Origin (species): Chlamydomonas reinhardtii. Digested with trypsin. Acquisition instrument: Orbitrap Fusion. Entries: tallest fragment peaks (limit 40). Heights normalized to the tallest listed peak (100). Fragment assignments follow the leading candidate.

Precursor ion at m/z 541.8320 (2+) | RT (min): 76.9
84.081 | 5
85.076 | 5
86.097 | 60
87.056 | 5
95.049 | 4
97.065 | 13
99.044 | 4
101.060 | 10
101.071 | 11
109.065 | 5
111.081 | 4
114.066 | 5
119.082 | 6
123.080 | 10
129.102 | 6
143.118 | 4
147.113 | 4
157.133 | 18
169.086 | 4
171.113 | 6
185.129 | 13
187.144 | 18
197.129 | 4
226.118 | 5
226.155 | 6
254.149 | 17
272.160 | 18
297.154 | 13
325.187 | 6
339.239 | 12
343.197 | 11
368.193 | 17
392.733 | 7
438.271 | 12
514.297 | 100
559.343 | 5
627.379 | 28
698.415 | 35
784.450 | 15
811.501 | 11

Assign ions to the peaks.
147.113 [y1], 514.297 [y6], 627.379 [y7], 698.415 [y8], 811.501 [y9], 171.113 [b2], 272.160 [b3], 129.102 [y1-H2O], 343.197 [y4-NH3], 254.149 [b3-H2O], 438.271 [b5-H2O], 143.118 [a2], 157.133 [internal-LA-CO], 185.129 [internal-LA], 226.118 [internal-PGA], 297.154 [internal-PGAA], 368.193 [internal-PGAAA], 84.081 [K-NH3 immonium], 86.097 [L/I immonium]

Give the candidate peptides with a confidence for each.
LGTLAIPGAAAK
Reliability: 0.99

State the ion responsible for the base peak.
m/z 514.297 = y6; the last 6 residues (PGAAAK), charge 1+.

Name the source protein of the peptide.
RRM domain-containing protein (CHLRE_04g219950v5, A0A2K3DU90), residues 122 to 133.

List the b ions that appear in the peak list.
b2 and b3.

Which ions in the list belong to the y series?
y1, y6, y7, y8 and y9.